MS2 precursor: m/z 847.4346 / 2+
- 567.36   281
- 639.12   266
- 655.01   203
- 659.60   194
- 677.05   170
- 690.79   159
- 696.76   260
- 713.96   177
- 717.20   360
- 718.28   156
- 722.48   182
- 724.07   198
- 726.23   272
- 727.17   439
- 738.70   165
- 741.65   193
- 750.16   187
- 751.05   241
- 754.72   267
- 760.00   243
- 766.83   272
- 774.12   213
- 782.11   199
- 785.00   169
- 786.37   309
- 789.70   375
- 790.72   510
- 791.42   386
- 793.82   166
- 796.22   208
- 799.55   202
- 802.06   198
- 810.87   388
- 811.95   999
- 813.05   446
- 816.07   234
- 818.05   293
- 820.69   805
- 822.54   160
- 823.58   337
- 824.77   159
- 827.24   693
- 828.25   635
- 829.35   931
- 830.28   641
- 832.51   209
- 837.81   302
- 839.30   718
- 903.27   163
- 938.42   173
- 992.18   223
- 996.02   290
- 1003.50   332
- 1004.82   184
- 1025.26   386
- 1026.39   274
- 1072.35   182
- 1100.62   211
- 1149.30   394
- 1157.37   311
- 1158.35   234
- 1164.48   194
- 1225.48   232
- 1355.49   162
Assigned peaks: {"y5": 639.12, "y6": 726.23, "y7": 839.30, "y8": 938.42, "y9": 1025.26, "y9+i": 1026.39, "y11": 1225.48}
Proposed peptides:
1) IPEESISVLSSNYQK: 0.90
PTMs: none; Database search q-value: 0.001; Observed mass: 1692.855 Da; Order not shown by the fragments: I1-E4, S5-I6, S11-K15

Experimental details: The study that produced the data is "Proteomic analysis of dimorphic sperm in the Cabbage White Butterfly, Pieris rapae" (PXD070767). The biological source of the sample is Pieris rapae rapae. Conditions of this sample: health: wild-caught adult male. The digest was prepared with trypsin. These are CID spectra acquired on Orbitrap Fusion Lumos. Fragment m/z values are accurate only to about 0.5.